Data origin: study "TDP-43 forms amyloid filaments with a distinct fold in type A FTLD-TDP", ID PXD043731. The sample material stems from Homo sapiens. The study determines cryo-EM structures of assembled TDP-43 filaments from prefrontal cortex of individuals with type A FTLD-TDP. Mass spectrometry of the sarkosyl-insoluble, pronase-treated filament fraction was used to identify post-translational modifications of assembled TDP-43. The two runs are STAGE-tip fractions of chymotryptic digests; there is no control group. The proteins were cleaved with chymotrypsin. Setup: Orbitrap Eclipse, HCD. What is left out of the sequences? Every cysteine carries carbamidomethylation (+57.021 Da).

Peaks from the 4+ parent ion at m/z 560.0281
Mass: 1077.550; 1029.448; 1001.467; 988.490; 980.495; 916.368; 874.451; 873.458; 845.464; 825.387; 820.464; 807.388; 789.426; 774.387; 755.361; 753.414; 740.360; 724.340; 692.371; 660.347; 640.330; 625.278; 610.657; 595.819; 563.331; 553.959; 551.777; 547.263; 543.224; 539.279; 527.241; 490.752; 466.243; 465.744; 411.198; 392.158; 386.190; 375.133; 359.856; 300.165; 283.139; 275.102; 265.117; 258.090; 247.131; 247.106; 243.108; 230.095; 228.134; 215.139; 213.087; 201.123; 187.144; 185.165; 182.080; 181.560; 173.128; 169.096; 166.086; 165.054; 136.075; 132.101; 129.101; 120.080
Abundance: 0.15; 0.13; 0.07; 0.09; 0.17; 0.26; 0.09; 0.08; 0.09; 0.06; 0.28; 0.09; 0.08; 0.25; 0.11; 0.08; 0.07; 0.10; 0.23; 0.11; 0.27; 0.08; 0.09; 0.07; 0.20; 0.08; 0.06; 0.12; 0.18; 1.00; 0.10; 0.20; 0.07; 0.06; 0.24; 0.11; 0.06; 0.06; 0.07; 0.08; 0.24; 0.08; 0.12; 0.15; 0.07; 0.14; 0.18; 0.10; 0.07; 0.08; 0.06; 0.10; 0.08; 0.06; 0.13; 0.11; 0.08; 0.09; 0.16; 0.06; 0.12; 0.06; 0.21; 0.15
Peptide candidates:
#1 EYDPAKDDLIPCKEAGIRF (confidence 90%)
Mods: only the fixed ones
Calculated mass: 2236.0834 Da
Backbone bonds with an ion: 8 of 18
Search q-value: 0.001
Precursor neutral mass: 2236.083 Da
Residues the ladder does not order: E1-D3, P4-L9, A15-R18
Interpreted peaks: 539.279 [y9 2+], 820.464 [y7], 640.330 [int. PAKDDL], 916.368 [b8-H2O], 692.371 [y6], 563.331 [y5], 490.752 [y8 2+], 980.495 [y8], 166.086 [y1], 1077.550 [y9], 258.090 [int. PC], 120.080 [Imm-F], 1029.448 [b9-H2O], 136.075 [Imm-Y], 265.117 [a2], 527.241 [int. PAKDD], 230.095 [int. PC-CO], 169.096 [int. PA], 610.657 [y16 3+], 275.102 [b2-H2O], 595.819 [y10 2+], 359.856 [y9 3+], 213.087 [int. DP]